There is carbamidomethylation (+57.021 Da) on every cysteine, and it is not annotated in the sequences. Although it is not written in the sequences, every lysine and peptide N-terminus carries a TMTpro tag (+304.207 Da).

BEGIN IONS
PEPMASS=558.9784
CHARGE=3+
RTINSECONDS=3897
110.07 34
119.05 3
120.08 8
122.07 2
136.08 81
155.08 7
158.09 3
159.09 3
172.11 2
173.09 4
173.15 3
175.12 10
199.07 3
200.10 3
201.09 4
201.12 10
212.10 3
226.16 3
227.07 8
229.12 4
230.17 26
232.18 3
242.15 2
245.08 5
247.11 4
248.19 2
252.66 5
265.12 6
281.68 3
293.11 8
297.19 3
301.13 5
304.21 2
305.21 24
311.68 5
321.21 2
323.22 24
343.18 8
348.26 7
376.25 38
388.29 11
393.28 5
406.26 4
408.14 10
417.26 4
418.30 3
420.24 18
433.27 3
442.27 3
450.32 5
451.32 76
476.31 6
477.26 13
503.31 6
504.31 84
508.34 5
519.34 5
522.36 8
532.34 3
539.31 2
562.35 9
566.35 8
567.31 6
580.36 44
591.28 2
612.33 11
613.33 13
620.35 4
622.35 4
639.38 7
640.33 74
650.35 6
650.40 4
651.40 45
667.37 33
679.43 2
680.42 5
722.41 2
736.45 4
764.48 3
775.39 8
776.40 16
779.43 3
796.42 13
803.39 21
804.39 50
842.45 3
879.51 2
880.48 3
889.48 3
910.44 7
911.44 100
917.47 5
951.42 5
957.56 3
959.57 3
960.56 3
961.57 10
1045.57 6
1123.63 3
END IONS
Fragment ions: {"imm Y": 136.08, "AQ[Deamidated]-CO internal": 173.09, "AQ[Deamidated] internal": 201.09, "DI-CO internal": 201.12, "y(1)++": 226.16, "ED-H2O internal": 227.07, "DI internal": 229.12, "ED internal": 245.08, "YE-CO internal": 265.12, "YE internal": 293.11, "whole tag": 305.21, "a(1)+": 348.26, "b(1)+": 376.25, "YED internal": 408.14, "y(1)+": 451.32, "a(2)+": 476.31, "b(2)+": 504.31, "y(2)-H2O+": 562.35, "y(2)+": 580.36, "a(3)+": 639.38, "y(8)++": 650.35, "y(3)+": 651.40, "b(3)+": 667.37, "y(4)+": 764.48, "b(4)+": 796.42, "y(5)+": 879.51, "b(5)+": 911.44}
Best match: AQYEDIAQ[Deamidated]K (confidence 0.99)
PTMs: deamidation on Q8
Elemental formula: C62[13C]14H121N13[15N]4O24
Monoisotopic mass: 1673.9121 Da
Mass error: +0.7 ppm
Intensity explained: 53%
Backbone bonds with an ion: 8 of 8
Precursor neutral mass: 1673.913 Da

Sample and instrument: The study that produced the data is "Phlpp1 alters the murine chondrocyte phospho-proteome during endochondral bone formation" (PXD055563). Sample organism: Mus musculus. Conditions of this sample: material: chondrocytes; extract: total protein (unenriched); fraction: 06. Protein digestion was performed with trypsin. The peptides were measured on Orbitrap Fusion Lumos.